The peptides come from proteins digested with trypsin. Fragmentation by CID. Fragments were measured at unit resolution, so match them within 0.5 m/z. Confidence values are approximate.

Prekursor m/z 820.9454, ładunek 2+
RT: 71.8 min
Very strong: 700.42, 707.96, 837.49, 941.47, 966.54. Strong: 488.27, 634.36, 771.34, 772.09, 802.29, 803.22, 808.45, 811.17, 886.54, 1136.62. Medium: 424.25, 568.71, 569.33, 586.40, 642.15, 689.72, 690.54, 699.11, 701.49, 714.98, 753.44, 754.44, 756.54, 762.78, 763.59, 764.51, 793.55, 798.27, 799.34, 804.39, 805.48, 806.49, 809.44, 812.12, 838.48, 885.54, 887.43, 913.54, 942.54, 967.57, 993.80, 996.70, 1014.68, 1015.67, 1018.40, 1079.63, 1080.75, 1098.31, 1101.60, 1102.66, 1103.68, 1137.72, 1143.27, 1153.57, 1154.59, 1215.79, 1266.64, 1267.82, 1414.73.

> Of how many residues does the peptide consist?
Residues: 14.

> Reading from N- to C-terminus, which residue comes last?
R, arginine.

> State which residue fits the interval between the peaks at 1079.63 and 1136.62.
Difference 56.99, in line with glycine (G) (residue mass 57.02).

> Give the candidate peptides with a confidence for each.
ILFMGIEHPDISLR
Confidence in the match: 99%

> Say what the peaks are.
707.96 y12²⁺ | 700.42 y6 | 966.54 y8 | 941.47 b8 | 837.49 y7 | 1136.62 y10 | 488.27 y4 | 1153.57 b10 | 838.48 y7 isotope | 1079.63 y9 | 967.57 y8 isotope | 942.54 b8 isotope | 701.49 y6 isotope | 913.54 a8 | 1154.59 b10 isotope | 1137.72 y10 isotope | 1080.75 y9 isotope | 1414.73 y12 | 1266.64 b11

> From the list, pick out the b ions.
b8, b10 and b11.

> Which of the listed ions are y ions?
y4, y6, y7, y8, y9, y10 and y12.

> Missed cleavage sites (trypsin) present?
There are none.